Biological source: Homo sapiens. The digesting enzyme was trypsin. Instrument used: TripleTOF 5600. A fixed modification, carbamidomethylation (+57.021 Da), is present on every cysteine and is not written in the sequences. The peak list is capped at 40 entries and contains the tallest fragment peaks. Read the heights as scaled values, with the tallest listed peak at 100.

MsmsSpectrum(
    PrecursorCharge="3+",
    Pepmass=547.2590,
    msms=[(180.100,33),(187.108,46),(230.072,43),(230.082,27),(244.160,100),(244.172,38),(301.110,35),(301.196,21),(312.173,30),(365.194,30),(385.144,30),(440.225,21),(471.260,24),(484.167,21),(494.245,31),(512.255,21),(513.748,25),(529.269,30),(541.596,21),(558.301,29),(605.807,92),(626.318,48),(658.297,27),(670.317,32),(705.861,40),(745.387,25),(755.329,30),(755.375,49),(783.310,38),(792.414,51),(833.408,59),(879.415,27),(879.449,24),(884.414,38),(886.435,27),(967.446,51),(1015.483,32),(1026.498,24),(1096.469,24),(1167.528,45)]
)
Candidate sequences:
1. DNAEAISGHSVEADPK, fairly confident, 90%
Modified residues: none
Mass error: +4.0 ppm
Matched intensity: 23%
Bond coverage: 6 of 15
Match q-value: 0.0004
Protein: Biorientation of chromosomes in cell division protein 1-like 1 (BOD1L1, Q8NFC6)
Position in protein: 2744-2759
Species: Homo sapiens
Neutral mass: 1638.755 Da
Order taken from the database: D1-N2, A5-I6, S7-H9, S10-A13, D14-K16
Peak labels:
m/z 180.100: y3++
m/z 301.110: b3
m/z 484.167: b5-NH3
m/z 513.748: y10++
m/z 605.807: y12++
m/z 670.317: y13++
m/z 705.861: y14++
m/z 745.387: y7
m/z 1026.498: y10